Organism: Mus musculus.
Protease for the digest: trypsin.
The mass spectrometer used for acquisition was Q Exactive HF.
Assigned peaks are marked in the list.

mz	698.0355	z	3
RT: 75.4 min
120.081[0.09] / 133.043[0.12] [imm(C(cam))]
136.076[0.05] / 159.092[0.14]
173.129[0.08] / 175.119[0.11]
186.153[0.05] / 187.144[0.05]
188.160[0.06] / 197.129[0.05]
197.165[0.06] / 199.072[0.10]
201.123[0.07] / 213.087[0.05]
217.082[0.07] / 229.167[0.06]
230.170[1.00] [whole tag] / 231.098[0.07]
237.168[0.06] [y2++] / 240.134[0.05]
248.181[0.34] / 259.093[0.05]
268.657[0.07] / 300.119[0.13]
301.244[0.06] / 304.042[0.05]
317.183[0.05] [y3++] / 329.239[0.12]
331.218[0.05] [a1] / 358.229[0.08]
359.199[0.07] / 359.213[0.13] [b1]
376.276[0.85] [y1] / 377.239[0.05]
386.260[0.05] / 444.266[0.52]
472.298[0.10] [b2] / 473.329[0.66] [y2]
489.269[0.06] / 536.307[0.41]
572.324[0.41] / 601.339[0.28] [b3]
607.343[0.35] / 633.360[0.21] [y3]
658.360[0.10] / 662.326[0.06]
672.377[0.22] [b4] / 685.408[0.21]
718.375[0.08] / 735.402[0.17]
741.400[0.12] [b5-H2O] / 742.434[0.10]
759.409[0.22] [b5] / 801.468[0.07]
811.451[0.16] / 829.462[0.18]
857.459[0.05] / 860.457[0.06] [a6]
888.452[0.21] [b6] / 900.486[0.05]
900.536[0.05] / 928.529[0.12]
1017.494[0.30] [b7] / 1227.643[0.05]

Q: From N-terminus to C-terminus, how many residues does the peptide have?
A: Residues: 14.

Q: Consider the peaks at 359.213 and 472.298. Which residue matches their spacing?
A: Difference 113.085, in line with leucine or isoleucine (L/I) (residue mass 113.084).

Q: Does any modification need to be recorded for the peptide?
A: Yes, the peptide carries a TMT 6/10/11-plex tag on the N-terminus, carbamidomethylation on C12 and a TMT 6/10/11-plex tag on K14.

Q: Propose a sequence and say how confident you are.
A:
* [TMT6plex]-ELEASEELDTIC[Carbamidomethyl]PK[TMT6plex] (very high, 99%)